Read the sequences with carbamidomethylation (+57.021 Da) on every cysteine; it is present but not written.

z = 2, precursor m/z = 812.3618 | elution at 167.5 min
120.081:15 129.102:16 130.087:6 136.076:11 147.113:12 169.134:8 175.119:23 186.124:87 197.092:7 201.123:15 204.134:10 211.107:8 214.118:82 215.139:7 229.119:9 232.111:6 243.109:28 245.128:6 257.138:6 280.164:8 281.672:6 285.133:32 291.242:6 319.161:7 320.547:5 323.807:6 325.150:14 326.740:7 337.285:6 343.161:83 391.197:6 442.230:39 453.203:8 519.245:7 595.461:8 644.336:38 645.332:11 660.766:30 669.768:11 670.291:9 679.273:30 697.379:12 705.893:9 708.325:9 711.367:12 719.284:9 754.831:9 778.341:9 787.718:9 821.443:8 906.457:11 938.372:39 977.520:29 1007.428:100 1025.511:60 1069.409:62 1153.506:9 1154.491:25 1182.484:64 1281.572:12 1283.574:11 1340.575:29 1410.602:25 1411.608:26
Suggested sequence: NVEVIMCVCAEDGK
Probability correct: 99%
Alternatives: none
PTMs: only the fixed ones | Calculated monoisotopic mass: 1622.7103 Da | Mass error: -0.7 ppm | Intensity explained: 51% | Cleavages seen: 11 of 13 | Protein match: Dedicator of cytokinesis protein 2 (DOCK2, Q92608) | Location: 445-458 | Observed mass: 1622.709 Da | Residues whose order the peaks leave open: N1-V2, A10-E11
Peak labels: y1 = 147.113; y2 = 204.134; y3 = 319.161; y5 = 519.245; y6 = 679.273; y7 = 778.341; y8 = 938.372; y9 = 1069.409; y10 = 1182.484; y11 = 1281.572; y12 = 1410.602; b2 = 214.118; b3 = 343.161; b4 = 442.230; y1-H2O = 129.102; y1-NH3 = 130.087; b2-NH3 = 197.092; b3-H2O = 325.150; a2 = 186.124; int. VE-CO = 201.123; int. VE-H2O = 211.107; int. VE = 229.119; y12 M+1 = 1411.608

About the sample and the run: In terms of species, the sample is from Homo sapiens. Experimental condition: material: peripheral blood mononuclear cell nuclear extract; treatment: none (nuclear proteome); extract: nuclear extract, FASP digest; method: label-free, SAX fractionation; fraction: SAX pH 8. Digestion protease: trypsin. Fragmentation: HCD.